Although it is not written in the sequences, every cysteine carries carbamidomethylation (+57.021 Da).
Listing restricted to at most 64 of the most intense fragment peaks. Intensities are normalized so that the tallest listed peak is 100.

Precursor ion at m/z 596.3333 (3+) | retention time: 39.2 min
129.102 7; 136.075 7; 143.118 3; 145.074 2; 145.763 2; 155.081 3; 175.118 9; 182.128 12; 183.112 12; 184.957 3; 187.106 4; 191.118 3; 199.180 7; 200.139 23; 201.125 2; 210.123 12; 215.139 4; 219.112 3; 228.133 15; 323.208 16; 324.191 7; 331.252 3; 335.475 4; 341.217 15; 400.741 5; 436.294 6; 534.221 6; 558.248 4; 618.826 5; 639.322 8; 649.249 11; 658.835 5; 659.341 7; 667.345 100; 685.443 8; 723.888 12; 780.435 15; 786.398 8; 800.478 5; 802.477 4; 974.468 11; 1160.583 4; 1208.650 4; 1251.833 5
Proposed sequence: QVLIPGYTDDVAALRR
How sure: probable, 90%
Alternative assignments: none close
Elemental formula: C79H131N23O24; Calculated monoisotopic mass: 1785.9737 Da; Precursor mass error: +2.4 ppm; Backbone bonds with an ion: 7 of 15; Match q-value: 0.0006; Organism: Pseudoramibacter alactolyticus; Measured neutral mass: 1785.978 Da; Order not shown by the fragments: Q1-V2, G6-D9, V11-R15
Peak labels: 667.345 = y12++, 200.139 = a2, 323.208 = b3-H2O, 780.435 = y14++, 228.133 = b2, 341.217 = b3, 723.888 = y13++, 210.123 = b2-H2O, 649.249 = PGYTDD internal, 175.118 = y1, 685.443 = y6, 659.341 = y12-NH3++ M+1, 324.191 = b3-NH3, 136.075 = imm Y, 534.221 = PGYTD internal, 436.294 = b4-H2O, 618.826 = y11++, 658.835 = y12-NH3++, 800.478 = y7, 400.741 = y7++, 155.081 = PG internal

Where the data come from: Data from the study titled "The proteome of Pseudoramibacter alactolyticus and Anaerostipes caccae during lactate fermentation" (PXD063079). Organisms in this study: Anaerostipes caccae and Pseudoramibacter alactolyticus. Recorded for this sample: material: cells; time: mid-exponential phase. Protease used: trypsin. Fragmentation by HCD; spectra measured on Q Exactive.